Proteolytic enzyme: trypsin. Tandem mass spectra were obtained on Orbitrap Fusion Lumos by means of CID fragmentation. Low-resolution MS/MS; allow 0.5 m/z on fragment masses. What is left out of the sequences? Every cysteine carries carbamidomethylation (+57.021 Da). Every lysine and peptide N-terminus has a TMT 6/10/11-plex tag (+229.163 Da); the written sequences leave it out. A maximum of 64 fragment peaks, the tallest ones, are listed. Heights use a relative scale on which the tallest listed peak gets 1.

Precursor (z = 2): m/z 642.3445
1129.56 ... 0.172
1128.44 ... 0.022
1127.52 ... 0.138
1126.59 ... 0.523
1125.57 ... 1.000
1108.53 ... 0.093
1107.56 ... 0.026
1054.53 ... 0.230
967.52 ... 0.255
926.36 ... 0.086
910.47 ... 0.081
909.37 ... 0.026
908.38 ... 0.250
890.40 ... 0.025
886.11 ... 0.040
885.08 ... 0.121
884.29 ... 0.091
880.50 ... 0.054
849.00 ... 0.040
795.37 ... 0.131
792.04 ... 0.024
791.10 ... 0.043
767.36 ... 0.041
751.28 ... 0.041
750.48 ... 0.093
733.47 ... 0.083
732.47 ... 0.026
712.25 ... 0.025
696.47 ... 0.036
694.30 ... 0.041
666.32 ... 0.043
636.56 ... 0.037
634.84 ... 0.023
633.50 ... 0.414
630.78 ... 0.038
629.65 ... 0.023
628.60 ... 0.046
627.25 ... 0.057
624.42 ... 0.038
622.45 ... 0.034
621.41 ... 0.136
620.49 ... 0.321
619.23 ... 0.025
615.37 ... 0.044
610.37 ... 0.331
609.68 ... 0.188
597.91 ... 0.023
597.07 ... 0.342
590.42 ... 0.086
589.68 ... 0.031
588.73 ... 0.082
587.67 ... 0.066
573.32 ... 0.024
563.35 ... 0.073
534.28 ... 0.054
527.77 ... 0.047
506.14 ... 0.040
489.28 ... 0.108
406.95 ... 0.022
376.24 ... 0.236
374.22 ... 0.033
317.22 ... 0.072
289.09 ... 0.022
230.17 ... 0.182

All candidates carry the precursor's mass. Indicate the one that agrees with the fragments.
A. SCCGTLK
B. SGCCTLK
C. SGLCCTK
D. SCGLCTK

Answer: B
The b and y ions that match come to 8 for A, 12 for B, 6 for C and 6 for D.

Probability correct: 0.99
Marked peaks: 317.22 b1+, 374.22 b2+, 376.24 y1+, 489.28 y2+, 534.28 b3+, 573.32 y3-NH3+, 590.42 y3+, 633.50 parent-H2O++, 666.32 a4+, 694.30 b4+, 732.47 y4-H2O+, 733.47 y4-NH3+, 750.48 y4+, 751.28 y4+ 13C, 767.36 a5+, 795.37 b5+, 890.40 b6-H2O+, 908.38 b6+, 909.37 b6+ 13C, 910.47 y5+, 967.52 y6+